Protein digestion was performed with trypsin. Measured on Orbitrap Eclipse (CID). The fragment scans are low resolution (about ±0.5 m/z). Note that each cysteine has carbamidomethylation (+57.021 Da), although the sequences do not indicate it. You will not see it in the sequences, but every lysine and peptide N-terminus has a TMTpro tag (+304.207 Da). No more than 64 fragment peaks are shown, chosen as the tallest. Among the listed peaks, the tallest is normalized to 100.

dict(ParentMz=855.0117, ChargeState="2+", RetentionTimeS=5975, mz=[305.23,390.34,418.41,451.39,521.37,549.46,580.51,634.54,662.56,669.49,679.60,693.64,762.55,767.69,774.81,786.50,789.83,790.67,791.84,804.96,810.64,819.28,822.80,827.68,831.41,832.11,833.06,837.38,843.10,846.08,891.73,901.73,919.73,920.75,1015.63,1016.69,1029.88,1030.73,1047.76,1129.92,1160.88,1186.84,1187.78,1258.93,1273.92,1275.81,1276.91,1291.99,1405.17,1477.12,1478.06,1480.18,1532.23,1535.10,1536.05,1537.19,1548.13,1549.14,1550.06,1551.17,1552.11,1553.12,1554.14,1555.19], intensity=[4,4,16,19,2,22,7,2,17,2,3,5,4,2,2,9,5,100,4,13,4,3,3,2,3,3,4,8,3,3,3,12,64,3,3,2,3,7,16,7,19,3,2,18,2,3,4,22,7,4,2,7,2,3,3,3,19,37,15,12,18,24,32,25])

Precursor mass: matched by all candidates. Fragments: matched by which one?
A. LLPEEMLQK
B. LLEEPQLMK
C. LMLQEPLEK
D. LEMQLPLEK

(C)

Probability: 99%
Fragment assignments:
790.67,y4+
919.73,y5+
549.46,b2+
1291.99,y8+
451.39,y1+
1160.88,y7+
1258.93,b8+
662.56,b3+
418.41,b1+
1047.76,y6+
901.73,y5-H2O+ or b5-H2O+
1030.73,y6-NH3+
580.51,y2+
1129.92,b7+
693.64,y3+
791.84,y4+ isotope
920.75,y5+ isotope
891.73,a5+
1029.88,y6-H2O+
1273.92,y8-H2O+
1016.69,b6+
634.54,a3+